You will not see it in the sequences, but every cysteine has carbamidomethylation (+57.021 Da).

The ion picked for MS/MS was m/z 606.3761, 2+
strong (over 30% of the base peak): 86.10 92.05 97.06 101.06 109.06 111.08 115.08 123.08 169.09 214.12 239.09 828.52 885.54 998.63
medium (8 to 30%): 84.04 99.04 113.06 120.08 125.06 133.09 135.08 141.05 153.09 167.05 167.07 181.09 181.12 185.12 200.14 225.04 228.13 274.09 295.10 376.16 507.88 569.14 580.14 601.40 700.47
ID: VNIGQVLISIR (prob. 99%)
Explained intensity: 30%
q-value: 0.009
Explained peaks: {"L/I immonium": 86.10, "b2": 214.12, "y5": 601.40, "y6": 700.47, "y7": 828.52, "y8": 885.54, "y9": 998.63}

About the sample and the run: Metaproteomics of free-living bacterioplankton (0.2–3 µm) during a North Sea spring phytoplankton bloom, sampled at 7 am and 9 pm on three consecutive days to resolve semi-diurnal changes, plus single morning samples six days before and four days after to capture longer-term changes. Each filter was analysed in replicate by gel fractionation LC-MS/MS. Conditions of this sample: organism: bacterioplankton community (unclassified bacteria); material: seawater, 0.2-3 µm filter fraction (free-living bacteria); setting: coastal North Sea, 1 m depth, spring phytoplankton bloom; time: sampling day 7; time of day: 9 pm (late); fraction: gel slice 20. Proteins were proteolysed with trypsin. Spectra were acquired by HCD fragmentation; the instrument was Q Exactive.